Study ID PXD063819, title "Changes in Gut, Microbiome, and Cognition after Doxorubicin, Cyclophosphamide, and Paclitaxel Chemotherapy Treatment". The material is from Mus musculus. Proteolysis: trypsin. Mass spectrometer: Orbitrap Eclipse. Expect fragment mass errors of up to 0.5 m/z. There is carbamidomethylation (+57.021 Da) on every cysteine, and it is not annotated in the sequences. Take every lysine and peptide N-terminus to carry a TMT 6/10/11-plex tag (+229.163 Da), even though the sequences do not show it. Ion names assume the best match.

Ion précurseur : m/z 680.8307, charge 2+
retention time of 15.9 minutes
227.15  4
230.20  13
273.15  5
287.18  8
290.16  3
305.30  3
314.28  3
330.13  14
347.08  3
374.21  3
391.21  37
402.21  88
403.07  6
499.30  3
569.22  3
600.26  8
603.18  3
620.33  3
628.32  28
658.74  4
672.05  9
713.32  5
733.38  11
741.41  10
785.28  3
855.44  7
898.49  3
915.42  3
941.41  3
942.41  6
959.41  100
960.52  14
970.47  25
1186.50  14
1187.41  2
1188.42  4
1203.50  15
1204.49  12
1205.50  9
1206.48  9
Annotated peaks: 290.16 -> y2; 391.21 -> y3; 620.33 -> y5; 733.38 -> y6; 959.41 -> y8; 287.18 -> b1; 402.21 -> b2; 499.30 -> b3; 628.32 -> b4; 741.41 -> b5; 855.44 -> b6; 970.47 -> b7; 1186.50 -> b9; 273.15 -> y2-NH3; 603.18 -> y5-NH3; 941.41 -> y8-H2O; 600.26 -> a4; 713.32 -> a5; 672.05 -> parent-H2O^2+; 403.07 -> b2 isotope; 960.52 -> y8 isotope; 1187.41 -> b9 isotope
Top hit: GDPELNDTDR - high
Modifications: only the fixed ones; Monoisotopic mass: 1359.6469 Da; Precursor error: -0.1 ppm; Share of listed intensity explained: 78%; Backbone bonds with an ion: 9 of 9; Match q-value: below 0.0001; Precursor neutral mass: 1359.647 Da; Order not shown by the fragments: none